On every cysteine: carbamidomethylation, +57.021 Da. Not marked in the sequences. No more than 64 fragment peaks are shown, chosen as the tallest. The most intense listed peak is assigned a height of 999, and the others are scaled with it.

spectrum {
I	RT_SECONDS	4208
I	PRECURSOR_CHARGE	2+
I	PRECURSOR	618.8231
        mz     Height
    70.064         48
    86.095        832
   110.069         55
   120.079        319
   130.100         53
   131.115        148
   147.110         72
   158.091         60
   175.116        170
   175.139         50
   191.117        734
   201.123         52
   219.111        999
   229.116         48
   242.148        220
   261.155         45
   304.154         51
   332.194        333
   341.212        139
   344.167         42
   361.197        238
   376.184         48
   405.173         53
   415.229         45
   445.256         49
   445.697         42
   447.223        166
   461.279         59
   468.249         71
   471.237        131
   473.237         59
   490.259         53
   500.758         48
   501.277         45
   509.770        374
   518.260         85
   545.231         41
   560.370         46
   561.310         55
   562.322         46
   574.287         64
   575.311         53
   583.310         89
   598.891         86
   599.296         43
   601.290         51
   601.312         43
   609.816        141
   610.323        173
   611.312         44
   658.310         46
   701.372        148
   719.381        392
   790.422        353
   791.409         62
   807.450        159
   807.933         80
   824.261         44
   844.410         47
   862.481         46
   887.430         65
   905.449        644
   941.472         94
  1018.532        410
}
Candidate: AFLDATGSLWR
ID confidence: near certain, 99%
Next best: none
Modifications: none
Elemental formula: C57H85N15O16
Precursor mass error: +1.4 ppm
Bond coverage: 8 of 10
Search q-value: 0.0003
Protein: NAD(P)H dehydrogenase (quinone) (L484_002936, W9SHP8)
Annotated peaks: 86.095 = immonium L/I | 120.079 = immonium F | 158.091 = y_1-NH3 | 175.116 = y_1 | 191.117 = a_2 | 201.123 = internal SL | 219.111 = b_2 | 229.116 = internal LD | 332.194 = b_3 | 344.167 = y_2-NH3 | 361.197 = y_2 | 376.184 = internal FLD | 447.223 = b_4 | 500.758 = y_9-H2O^2 | 509.770 = y_9^2 | 518.260 = b_5 | 561.310 = y_4 | 574.287 = y_10-H2O^2 | 583.310 = y_10^2 | 601.290 = b_6-H2O | 601.312 = y_5-NH3 | 609.816 = p-H2O^2 | 658.310 = b_7-H2O | 701.372 = y_6-H2O | 719.381 = y_6 | 790.422 = y_7 | 887.430 = y_8-H2O | 905.449 = y_8 | 1018.532 = y_9

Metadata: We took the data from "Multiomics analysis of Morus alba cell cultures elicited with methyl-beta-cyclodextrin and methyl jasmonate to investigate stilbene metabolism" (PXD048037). Origin (species): Morus alba. Recorded for this sample: material: suspension culture cells; extract: total protein, phenol extraction, tryptic digest. The digest was prepared with trypsin. The fragmentation method was CID, and the measurements were made on 6550 iFunnel Q-TOF LC/MS.